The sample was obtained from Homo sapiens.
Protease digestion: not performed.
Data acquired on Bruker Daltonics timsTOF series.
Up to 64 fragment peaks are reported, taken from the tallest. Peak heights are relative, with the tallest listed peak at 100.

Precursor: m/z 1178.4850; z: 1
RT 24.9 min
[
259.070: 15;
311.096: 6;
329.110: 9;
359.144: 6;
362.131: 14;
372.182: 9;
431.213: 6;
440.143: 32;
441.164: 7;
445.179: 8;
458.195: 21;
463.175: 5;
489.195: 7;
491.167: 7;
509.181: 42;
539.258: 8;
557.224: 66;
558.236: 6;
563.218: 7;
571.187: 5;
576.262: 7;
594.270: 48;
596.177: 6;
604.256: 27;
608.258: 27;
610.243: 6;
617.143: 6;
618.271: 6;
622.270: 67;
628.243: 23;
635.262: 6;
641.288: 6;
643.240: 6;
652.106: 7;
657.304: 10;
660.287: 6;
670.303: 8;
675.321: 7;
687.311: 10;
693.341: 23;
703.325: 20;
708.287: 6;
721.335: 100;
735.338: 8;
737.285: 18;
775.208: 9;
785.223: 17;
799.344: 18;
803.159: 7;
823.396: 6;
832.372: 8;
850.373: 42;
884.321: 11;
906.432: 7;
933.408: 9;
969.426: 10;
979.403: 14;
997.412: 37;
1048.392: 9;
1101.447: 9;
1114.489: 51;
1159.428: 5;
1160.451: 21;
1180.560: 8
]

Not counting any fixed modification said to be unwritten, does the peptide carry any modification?
Yes, specifically oxidation on M8.

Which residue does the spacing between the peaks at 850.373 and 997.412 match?
The difference is 147.039, which corresponds to methionine (M) with oxidation, residue mass 147.035.

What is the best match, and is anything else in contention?
YSEEIVEM[Oxidation]Y [0.99]

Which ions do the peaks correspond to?
y2 329.11, y4 557.22, y5 670.30, y6 799.34, b4 509.18, b5 622.27, b6 721.34, b7 850.37, b8 997.41, y3-H2O 440.14, y6-CH4SO 735.34, b4-H2O 491.17, b5-H2O 604.26, b6-H2O 703.33, b7-H2O 832.37, b8-CH4SO 933.41, b8-H2O 979.40, a5 594.27, a6 693.34, parent-CH4SO 1114.49, parent-H2O 1160.45, y4+i 558.24

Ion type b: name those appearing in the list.
b4, b5, b6, b7 and b8.

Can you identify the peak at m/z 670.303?
m/z 670.303 corresponds to y5, i.e. the last 5 residues (IVEMY), charge 1+.